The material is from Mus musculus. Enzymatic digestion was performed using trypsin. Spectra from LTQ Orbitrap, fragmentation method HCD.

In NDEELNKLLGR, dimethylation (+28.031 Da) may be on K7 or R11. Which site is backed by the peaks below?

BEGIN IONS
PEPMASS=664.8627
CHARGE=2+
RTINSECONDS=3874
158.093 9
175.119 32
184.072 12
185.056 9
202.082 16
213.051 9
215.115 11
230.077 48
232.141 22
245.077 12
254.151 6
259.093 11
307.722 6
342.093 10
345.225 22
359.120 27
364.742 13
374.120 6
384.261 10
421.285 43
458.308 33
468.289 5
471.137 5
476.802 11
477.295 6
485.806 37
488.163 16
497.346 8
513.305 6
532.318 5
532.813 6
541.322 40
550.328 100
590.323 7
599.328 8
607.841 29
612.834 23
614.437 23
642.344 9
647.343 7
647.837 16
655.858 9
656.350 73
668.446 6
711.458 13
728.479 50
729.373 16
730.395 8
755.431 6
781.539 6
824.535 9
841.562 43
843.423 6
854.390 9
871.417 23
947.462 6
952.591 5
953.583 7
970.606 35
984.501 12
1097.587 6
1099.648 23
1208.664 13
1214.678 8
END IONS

Placement on K7 fits y1+ at 175.119, y4+ at 458.308 and b7+ at 871.417; placement on R11 does not. The modification lies on K7, hence NDEELNK[+28.0313]LLGR.

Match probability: 0.90
Peak identities: 175.12 is y1+ | 232.14 is y2+ | 345.23 is y3+ | 458.31 is y4+ | 614.44 is y5+ | 307.72 is y5++ | 728.48 is y6+ | 364.74 is y6++ | 841.56 is y7+ | 421.29 is y7++ | 970.61 is y8+ | 485.81 is y8++ | 1099.65 is y9+ | 550.33 is y9++ | 1214.68 is y10+ | 607.84 is y10++ | 230.08 is b2+ | 359.12 is b3+ | 488.16 is b4+ | 871.42 is b7+ | 984.50 is b8+ | 1097.59 is b9+ | 158.09 is y1-NH3+ | 215.12 is y2-NH3+ | 711.46 is y6-NH3+ | 824.54 is y7-NH3+ | 952.59 is y8-H2O+ | 953.58 is y8-NH3+ | 476.80 is y8-H2O++ | 477.30 is y8-NH3++ | 541.32 is y9-H2O++ | 599.33 is y10-NH3++ | 213.05 is b2-NH3+ | 342.09 is b3-NH3+ | 471.14 is b4-NH3+ | 854.39 is b7-NH3+ | 202.08 is a2+ | 843.42 is a7+ | 655.86 is parent-H2O++ | 656.35 is parent-NH3++ | 245.08 is internal-DE | 259.09 is internal-EE | 374.12 is internal-DEE | 384.26 is internal-LNK[+28.0313] | 497.35 is internal-LNK[+28.0313]L | 513.31 is internal-ELNK[+28.0313]